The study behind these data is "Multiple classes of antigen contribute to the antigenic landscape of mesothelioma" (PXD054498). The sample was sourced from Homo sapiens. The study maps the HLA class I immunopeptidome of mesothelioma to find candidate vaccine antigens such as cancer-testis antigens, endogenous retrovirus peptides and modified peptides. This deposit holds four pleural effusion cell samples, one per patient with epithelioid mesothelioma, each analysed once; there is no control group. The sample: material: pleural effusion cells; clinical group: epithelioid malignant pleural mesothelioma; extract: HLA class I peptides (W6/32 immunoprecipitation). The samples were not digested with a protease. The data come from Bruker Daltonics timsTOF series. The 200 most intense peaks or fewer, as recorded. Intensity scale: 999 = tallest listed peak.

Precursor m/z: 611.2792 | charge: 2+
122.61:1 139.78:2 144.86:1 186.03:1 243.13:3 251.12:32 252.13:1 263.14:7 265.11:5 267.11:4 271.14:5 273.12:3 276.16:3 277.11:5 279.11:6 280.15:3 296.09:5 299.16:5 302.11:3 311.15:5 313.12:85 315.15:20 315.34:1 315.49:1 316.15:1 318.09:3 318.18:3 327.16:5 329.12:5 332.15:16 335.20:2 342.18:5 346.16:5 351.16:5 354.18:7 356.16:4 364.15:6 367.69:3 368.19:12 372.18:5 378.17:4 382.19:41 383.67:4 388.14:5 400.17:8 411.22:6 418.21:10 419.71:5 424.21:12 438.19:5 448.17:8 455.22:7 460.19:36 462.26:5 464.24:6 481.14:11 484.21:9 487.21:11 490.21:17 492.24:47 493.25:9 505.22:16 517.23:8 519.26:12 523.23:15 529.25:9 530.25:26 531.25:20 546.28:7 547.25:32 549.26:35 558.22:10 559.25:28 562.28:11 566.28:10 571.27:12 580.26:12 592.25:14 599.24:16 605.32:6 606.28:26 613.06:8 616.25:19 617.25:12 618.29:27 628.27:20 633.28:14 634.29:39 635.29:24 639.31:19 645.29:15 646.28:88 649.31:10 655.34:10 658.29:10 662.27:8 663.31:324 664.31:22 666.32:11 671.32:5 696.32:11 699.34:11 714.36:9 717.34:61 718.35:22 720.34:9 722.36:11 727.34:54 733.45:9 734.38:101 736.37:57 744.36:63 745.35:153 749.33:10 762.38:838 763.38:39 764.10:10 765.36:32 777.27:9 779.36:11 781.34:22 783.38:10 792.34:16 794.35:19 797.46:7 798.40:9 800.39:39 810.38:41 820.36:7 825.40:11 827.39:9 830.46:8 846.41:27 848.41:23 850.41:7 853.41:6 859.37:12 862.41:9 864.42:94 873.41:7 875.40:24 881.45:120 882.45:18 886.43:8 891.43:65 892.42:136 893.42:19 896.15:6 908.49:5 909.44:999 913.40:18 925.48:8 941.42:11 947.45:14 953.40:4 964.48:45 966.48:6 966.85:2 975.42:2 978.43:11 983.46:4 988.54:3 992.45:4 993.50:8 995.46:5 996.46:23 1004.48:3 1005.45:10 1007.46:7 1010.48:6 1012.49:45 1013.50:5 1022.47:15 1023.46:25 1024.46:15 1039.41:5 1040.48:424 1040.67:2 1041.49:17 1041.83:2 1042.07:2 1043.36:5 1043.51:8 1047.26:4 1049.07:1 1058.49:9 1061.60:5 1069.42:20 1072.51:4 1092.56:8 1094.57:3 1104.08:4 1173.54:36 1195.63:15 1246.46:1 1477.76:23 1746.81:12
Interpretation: KSFEGNVFMY
Conf.: high
Molecular formula: C57H80N12O16S; Error: -8.0 ppm; Cleavages seen: 6 of 9; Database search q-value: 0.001; Order not shown by the fragments: K1-E4
Ion assignments: 313.12 y2, 460.19 y3, 559.25 y4, 492.24 b4, 549.26 b5, 663.31 b6, 332.15 b6 2+, 762.38 b7, 909.44 b8, 455.22 b8 2+, 1040.48 b9, 645.29 b6-H2O, 646.28 b6-NH3, 744.36 b7-H2O, 745.35 b7-NH3, 891.43 b8-H2O, 892.42 b8-NH3, 1022.47 b9-H2O, 1023.46 b9-NH3, 335.20 a3, 464.24 a4, 734.38 a7, 881.45 a8, 1012.49 a9, 251.12 internal FM-CO, 271.14 internal GNV, 279.11 internal FM, 364.15 internal SFE, 400.17 internal EGNV, 418.21 internal GNVF, 448.17 internal FEGN, 252.13 internal FM-CO isotope, 493.25 b4 isotope, 664.31 b6 isotope, 763.38 b7 isotope, 882.45 a8 isotope, 893.42 b8-NH3 isotope, 1013.50 a9 isotope, 1024.46 b9-NH3 isotope, 1041.49 b9 isotope
Likely interfering peptide: KMMNDSILRL (2+), giving 505.22 b4, 820.36 b7, 830.46 y7, 1092.56 y9